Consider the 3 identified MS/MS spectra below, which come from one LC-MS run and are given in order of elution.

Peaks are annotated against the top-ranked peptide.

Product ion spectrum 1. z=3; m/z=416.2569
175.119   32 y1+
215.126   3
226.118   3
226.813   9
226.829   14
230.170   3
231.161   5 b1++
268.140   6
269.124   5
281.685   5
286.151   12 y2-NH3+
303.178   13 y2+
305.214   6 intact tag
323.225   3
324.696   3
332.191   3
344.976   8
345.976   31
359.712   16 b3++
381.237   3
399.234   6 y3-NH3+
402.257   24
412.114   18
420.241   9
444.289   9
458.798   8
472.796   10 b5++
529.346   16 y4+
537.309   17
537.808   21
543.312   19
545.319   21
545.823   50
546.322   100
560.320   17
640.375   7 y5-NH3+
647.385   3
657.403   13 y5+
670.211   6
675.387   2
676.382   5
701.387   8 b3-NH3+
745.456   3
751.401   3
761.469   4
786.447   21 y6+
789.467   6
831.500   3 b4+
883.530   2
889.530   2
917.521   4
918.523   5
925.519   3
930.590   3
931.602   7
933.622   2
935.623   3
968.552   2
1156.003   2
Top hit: [+304.2071]-REQIIQR - 95%
Modified residues: a TMTpro tag on the N-terminus; Mass error: +0.9 ppm; Share of listed intensity explained: 26%; Bond coverage: 6 of 6

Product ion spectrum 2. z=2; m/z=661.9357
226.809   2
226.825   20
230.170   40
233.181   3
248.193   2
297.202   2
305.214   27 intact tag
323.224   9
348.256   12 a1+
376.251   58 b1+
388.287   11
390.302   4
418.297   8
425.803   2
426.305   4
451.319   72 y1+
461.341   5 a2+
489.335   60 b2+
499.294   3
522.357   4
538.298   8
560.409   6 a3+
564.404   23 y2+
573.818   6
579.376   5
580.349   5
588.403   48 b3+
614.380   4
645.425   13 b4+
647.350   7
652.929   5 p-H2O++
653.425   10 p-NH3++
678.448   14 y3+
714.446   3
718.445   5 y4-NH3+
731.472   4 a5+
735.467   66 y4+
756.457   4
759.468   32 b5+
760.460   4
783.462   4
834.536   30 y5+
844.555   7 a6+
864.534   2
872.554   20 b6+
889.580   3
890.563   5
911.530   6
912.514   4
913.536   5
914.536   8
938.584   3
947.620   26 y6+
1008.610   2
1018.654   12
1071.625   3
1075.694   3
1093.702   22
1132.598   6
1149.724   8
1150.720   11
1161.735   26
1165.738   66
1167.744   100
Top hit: [+304.2071]-ALVGNLK[+304.2071] - 85%; alternatively another sequence or form - 15%
Modified residues: a TMTpro tag on the N-terminus and a TMTpro tag on K7; Mass error: -0.8 ppm; Share of listed intensity explained: 54%; Bond coverage: 6 of 6

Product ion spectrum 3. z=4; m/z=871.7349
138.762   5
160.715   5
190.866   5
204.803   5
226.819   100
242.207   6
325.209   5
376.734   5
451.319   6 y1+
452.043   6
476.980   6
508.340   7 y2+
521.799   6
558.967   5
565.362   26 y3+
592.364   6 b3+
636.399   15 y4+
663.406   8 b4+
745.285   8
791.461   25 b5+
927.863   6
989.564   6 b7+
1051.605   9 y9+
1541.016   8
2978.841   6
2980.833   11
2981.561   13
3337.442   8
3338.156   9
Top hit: [+304.2071]-LSSAQPTAGTGYELDAIAAVVLGGTSLAGGK[+304.2071] - 90%
Modified residues: a TMTpro tag on the N-terminus and a TMTpro tag on K31; Mass error: -0.4 ppm; Share of listed intensity explained: 32%; Bond coverage: 9 of 30

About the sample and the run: The protease here was trypsin. Spectra from Orbitrap Fusion Lumos.